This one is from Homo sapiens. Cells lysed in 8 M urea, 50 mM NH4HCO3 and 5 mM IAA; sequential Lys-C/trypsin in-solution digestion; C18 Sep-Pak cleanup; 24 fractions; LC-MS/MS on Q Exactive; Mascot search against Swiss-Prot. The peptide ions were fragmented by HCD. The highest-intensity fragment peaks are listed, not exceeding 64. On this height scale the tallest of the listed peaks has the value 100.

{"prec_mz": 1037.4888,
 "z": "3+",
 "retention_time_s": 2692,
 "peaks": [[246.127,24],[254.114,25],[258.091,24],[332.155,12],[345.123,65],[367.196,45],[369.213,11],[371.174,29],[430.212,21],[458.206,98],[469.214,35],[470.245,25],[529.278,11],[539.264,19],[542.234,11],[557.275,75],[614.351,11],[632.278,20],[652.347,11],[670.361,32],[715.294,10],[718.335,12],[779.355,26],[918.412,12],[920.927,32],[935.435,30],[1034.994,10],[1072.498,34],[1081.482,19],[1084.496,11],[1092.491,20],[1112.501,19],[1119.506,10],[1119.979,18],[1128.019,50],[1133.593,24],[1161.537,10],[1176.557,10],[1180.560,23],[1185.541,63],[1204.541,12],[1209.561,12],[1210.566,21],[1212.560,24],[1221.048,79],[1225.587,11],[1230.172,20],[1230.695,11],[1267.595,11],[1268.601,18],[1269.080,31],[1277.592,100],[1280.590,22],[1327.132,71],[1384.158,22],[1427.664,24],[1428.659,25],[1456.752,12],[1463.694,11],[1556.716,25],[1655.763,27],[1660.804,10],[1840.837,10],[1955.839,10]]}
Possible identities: {"SPC[Carbamidomethyl]IVLADADLDNAVEFAHHGVFYHQGQ": "very strong"}
Molecular formula: C138H200N38O43S
Monoisotopic mass: 3109.4352 Da
Mass error: +3.0 ppm
Bond coverage: 21 of 27
Protein match: Aldehyde dehydrogenase 1A1 (ALDH1A1, P00352)
Residues: 274-301
Residues whose order the peaks leave open: S1-P2, L11-D12, N13-A14, G21-V22, Q26-Q28
Peak assignments: internal-PC[Carbamidomethyl] = 258.091 | y3 = 332.155 | b3 = 345.123 | internal-PC[Carbamidomethyl]I = 371.174 | a4 = 430.212 | b4 = 458.206 | y4 = 469.214 | internal-PC[Carbamidomethyl]IV = 470.245 | a5 = 529.278 | b5-H2O = 539.264 | b5 = 557.275 | y5 = 632.278 | b6-H2O = 652.347 | b6 = 670.361 | y6 = 779.355 | y8-NH3 = 918.412 | y16^2 = 920.927 | y8 = 935.435 | y18^2 = 1034.994 | y9 = 1072.498 | y19^2 = 1092.491 | y20-NH3^2 = 1119.506 | y20^2 = 1128.019 | y21^2 = 1185.541 | y10 = 1209.561 | y22^2 = 1221.048 | y23-H2O^2 = 1268.601 | y23-NH3^2 = 1269.080 | y23^2 = 1277.592 | y11 = 1280.590 | y24^2 = 1327.132 | y12 = 1427.664 | y12 isotope = 1428.659 | y26^2 = 1463.694 | y13 = 1556.716 | y14 = 1655.763 | y16 = 1840.837